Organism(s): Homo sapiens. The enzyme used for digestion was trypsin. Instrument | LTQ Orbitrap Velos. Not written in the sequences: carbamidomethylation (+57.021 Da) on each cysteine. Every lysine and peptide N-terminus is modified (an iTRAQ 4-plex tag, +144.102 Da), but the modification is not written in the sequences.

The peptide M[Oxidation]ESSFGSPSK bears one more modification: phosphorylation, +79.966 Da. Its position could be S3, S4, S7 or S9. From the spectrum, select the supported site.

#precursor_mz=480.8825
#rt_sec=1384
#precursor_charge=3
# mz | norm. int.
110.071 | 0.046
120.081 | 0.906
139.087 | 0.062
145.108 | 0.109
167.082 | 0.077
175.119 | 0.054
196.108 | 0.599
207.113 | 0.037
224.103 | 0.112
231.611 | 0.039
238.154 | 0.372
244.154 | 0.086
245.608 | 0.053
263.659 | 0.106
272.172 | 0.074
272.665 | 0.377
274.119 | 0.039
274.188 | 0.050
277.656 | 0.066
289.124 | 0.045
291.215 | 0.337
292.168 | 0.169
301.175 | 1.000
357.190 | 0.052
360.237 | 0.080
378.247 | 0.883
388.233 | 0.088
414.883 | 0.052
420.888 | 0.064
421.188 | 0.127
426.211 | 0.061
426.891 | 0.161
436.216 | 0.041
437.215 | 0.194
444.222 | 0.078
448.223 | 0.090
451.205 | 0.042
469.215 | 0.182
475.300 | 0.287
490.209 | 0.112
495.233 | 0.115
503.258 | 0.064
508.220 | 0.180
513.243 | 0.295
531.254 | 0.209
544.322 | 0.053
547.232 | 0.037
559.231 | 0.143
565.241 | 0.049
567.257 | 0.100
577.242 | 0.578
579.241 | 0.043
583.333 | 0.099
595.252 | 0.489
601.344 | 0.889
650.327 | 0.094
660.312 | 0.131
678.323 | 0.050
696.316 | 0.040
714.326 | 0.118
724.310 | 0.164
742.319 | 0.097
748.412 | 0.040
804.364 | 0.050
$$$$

S7 is the site: M[Oxidation]ESSFGS[Phospho]PSK. Modification at S7 explains y3++ at 238.154, y2+ at 378.247 and y3+ at 475.300; modification at S9 does not. Looking at b4+ at 595.252 and b5+ at 742.319, the match is with S7, not with S4. What is seen for b3+ at 508.220, b4+ at 595.252 and b5+ at 742.319 fits S7 and does not fit S3.

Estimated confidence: confident, 99%
Ion assignments:
m/z 120.08: F immonium
m/z 145.11: tag ion
m/z 238.15: y3++
m/z 272.67: y4-H3PO4++
m/z 274.19: y1-NH3+
m/z 291.22: y1+
m/z 301.18: y5-H3PO4++
m/z 357.19: b2-CH4SO+
m/z 360.24: y2-H2O+
m/z 378.25: y2+
m/z 421.19: b2+
m/z 444.22: b3-CH4SO+
m/z 448.22: p-H3PO4+++
m/z 475.30: y3+
m/z 490.21: b3-H2O+
m/z 508.22: b3+
m/z 531.25: b4-CH4SO+
m/z 544.32: y4-H3PO4+
m/z 567.26: a4+
m/z 577.24: b4-H2O+
m/z 595.25: b4+
m/z 601.34: y5-H3PO4+
m/z 678.32: b5-CH4SO+
m/z 714.33: a5+
m/z 724.31: b5-H2O+
m/z 742.32: b5+
m/z 748.41: y6-H3PO4+